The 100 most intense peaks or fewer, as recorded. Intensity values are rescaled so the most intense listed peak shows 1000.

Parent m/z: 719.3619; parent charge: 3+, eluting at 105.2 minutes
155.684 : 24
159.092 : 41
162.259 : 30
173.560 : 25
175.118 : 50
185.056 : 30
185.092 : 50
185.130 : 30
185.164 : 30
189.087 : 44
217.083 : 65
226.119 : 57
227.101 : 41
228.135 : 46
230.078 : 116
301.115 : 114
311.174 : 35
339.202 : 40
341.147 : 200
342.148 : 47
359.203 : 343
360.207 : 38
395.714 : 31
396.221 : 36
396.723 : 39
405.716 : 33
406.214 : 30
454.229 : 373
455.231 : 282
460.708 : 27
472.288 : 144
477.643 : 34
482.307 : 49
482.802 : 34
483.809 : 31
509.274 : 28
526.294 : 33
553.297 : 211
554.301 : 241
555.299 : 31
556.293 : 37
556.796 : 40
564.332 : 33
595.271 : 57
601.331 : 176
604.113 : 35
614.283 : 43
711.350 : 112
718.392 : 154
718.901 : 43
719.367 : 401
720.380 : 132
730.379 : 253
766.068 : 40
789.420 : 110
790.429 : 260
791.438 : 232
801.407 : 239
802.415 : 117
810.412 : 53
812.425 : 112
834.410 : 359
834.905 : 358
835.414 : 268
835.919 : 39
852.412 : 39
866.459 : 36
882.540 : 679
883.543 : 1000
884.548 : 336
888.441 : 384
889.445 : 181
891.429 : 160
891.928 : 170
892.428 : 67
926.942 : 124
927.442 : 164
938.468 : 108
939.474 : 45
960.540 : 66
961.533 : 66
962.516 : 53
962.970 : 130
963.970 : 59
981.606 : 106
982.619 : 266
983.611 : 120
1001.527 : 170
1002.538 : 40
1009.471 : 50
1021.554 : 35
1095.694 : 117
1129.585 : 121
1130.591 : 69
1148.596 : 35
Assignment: DTPEGLQWVQLSAEEIPSR with an M+1 precursor, probability 0.90
Modifications: none; Chemical formula: C94H147N25O33; Monoisotopic mass: 2154.0593 Da; Intensity explained: 24%; Protein's organism: Homo sapiens; Neutral mass: 2155.064 Da (M+1 peak); Residues whose order the peaks leave open: D1-T2, P3-V9, P17-S18
Ions assigned:
m/z 159.092: imm. W
m/z 175.118: y1
m/z 189.087: a2
m/z 217.083: b2
m/z 228.135: y4-NH3++
m/z 359.203: y3
m/z 360.207: y3 iso1
m/z 472.288: y4
m/z 556.293: y10-H2O++
m/z 556.796: y10-H2O++ iso1
m/z 595.271: b6-H2O
m/z 601.331: y5
m/z 711.350: internal PEGLQW
m/z 730.379: y6
m/z 801.407: y7
m/z 802.415: y7 iso1
m/z 888.441: y8
m/z 889.445: y8 iso1
m/z 1001.527: y9
m/z 1002.538: y9 iso1
m/z 1009.471: b9-NH3
m/z 1129.585: y10
m/z 1130.591: y10 iso1

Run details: Biological source: Homo sapiens. Proteins were proteolysed with trypsin. Fragmentation mode: HCD.